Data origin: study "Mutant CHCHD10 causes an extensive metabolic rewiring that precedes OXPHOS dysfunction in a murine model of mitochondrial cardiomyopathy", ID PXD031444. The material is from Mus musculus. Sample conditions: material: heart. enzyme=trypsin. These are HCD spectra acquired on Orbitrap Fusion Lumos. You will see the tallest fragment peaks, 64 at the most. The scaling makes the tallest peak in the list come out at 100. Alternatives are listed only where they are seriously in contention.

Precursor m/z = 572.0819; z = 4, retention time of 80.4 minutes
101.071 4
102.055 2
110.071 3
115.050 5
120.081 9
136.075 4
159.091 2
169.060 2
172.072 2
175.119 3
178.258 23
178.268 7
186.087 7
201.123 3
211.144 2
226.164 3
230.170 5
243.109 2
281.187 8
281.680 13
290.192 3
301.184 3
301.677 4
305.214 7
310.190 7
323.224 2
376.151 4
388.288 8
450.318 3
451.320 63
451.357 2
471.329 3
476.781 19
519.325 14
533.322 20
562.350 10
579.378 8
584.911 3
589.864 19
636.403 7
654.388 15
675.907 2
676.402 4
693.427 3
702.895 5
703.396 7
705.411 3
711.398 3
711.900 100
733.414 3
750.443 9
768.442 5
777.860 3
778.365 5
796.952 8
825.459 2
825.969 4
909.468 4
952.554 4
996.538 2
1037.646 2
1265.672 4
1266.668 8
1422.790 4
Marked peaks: imm Q (101.071), imm E (102.055), int. GG (115.050), imm Y (136.075), int. GGG (172.072), int. GQ (186.087), y1++ (226.164), int. GGQ (243.109), y2-NH3++ (281.680), y2++ (290.192), cleaved tag (305.214), y3-NH3++ (310.190), y1 (451.320), b5++ (476.781), b6++ (533.322), y2-NH3 (562.350), y2 (579.378), b7++ (589.864), y3 (636.403), b8++ (654.388), y4 (693.427), b9-H2O++ (702.895), b9-H2O++ isotope (703.396), b9++ (711.900), y5-NH3 (733.414), y5 (750.443), b10++ (768.442), b11++ (796.952), b12++ (825.459), b5 (952.554), b9 (1422.790)
Hits:
1) (+304.21)-RYTLNILEDIGGGQK(+304.21), 0.99
Mods: a TMTpro tag on the N-terminus and a TMTpro tag on K15 | Formula: C89[13C]14H171N23[15N]4O30 | Calculated mass: 2284.3036 Da | Error: -2.2 ppm | Bonds covered: 10 of 14 | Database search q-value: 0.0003 | Measured neutral mass: 2284.298 Da | Stretches of unproven order: R1-N5